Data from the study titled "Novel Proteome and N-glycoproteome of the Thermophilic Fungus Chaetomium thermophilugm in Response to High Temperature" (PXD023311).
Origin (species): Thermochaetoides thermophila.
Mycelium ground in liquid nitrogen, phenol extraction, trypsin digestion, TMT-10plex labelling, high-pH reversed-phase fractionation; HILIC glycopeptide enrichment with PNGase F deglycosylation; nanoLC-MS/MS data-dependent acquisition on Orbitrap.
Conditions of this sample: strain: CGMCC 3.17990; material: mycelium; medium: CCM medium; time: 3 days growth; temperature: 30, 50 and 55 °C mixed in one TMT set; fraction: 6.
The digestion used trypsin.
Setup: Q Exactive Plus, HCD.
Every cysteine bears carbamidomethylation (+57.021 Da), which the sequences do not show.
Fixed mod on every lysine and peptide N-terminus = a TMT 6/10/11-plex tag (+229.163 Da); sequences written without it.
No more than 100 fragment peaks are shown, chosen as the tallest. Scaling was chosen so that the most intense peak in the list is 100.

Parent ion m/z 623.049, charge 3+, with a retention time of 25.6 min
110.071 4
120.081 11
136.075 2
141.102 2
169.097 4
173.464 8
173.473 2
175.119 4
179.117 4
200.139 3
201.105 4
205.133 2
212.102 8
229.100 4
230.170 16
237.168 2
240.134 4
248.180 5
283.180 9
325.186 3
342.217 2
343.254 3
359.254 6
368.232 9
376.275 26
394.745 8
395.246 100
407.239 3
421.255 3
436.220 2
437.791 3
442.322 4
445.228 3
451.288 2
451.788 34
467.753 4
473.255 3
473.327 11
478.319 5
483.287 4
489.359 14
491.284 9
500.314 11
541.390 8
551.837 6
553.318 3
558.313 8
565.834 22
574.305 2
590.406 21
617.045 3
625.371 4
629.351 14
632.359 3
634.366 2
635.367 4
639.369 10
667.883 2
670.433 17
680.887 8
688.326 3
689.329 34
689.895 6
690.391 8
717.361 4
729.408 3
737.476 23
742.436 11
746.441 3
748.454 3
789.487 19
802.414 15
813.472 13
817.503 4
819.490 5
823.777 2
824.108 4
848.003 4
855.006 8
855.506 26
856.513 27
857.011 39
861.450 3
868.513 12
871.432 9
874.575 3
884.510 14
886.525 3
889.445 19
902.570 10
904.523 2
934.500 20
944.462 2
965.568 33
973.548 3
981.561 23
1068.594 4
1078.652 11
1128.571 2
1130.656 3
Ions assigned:
| m/z | ion |
|---|---|
| 376.28 | y1+ |
| 489.36 | y2+ |
| 590.41 | y3+ |
| 737.48 | y4+ |
| 868.51 | y5+ |
| 965.57 | y6+ |
| 483.29 | y6++ |
| 1078.65 | y7+ |
| 789.49 | b3+ |
| 395.25 | b3++ |
| 902.57 | b4+ |
| 451.79 | b4++ |
| 500.31 | b5++ |
| 1130.66 | b6+ |
| 565.83 | b6++ |
| 639.37 | b7++ |
| 689.90 | b8++ |
| 746.44 | b9++ |
| 680.89 | b8-H2O++ |
| 874.58 | a4+ |
| 617.05 | prec-H2O+++ |
| 201.11 | int PM-CO |
| 229.10 | int PM |
| 120.08 | F immonium |
| 230.17 | tag ion |
| 690.39 | b8++ iso1 |
Likeliest peptide: SKDIPMFTIK
Confidence: near certain
Theoretical neutral mass: 1866.1257 Da; Share of listed intensity explained: 44%; Cleavages seen: 7 of 9; Precursor neutral mass: 1866.125 Da
Apparently also in the isolation window: NETDLSPAALAHFVR, 3+, precursor 624.00. Ions: y1+ 175.12, y3+ 421.26, b2+ 473.26, y4+ 558.31, b3+ 574.31, y5+ 629.35, b4+ 689.33, y6+ 742.44, b5+ 802.41, y7+ 813.47, y8+ 884.51, b6+ 889.45, y9+ 981.56, y10+ 1068.59, b9+ 1128.57